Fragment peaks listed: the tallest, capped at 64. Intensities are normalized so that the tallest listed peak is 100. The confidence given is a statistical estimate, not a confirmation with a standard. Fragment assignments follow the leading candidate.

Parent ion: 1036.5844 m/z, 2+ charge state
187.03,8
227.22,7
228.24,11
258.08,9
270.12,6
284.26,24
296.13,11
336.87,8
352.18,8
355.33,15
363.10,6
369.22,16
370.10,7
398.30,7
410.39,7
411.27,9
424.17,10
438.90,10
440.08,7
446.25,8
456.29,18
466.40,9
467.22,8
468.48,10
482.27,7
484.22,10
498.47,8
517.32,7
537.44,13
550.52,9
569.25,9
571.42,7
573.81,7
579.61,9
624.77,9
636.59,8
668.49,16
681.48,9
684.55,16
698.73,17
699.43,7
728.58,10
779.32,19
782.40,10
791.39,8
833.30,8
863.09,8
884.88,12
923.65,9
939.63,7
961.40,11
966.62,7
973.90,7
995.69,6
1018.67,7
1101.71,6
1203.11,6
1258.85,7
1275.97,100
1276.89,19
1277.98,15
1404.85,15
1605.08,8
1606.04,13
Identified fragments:
b3 284.26
b5 468.48
y4 482.27
b6-H2O 537.44
b7 668.49
y11-NH3 1258.85
y11 1275.97
y11 iso1 1276.89
y12 1404.85
y14 1605.08
Suggested sequence: VLALASLEPLNLDQITSFK (90%)
PTMs: none
Molecular formula: C95H158N22O29
Theoretical neutral mass: 2071.1565 Da
Mass error: -1.1 ppm
Share of listed intensity explained: 30%
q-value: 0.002
Protein: S-layer-like array-related protein (DR_1185, Q9RV45)
Precursor neutral mass: 2071.154 Da

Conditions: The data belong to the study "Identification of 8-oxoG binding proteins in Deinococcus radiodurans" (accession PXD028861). Origin (species): Deinococcus radiodurans R1 = ATCC 13939 = DSM 20539. Conditions of this sample: strain: R1 (ATCC 13939); material: whole-cell lysate; genotype: wild type; treatment: 8-oxoG-modified RNA bait; medium: TGY; time: harvested at OD600 0.8; extract: RNA affinity pull-down eluate. Cleavage enzyme: trypsin. Which fragmentation method? HCD. Fragments were measured at unit resolution, so match them within 0.5 m/z.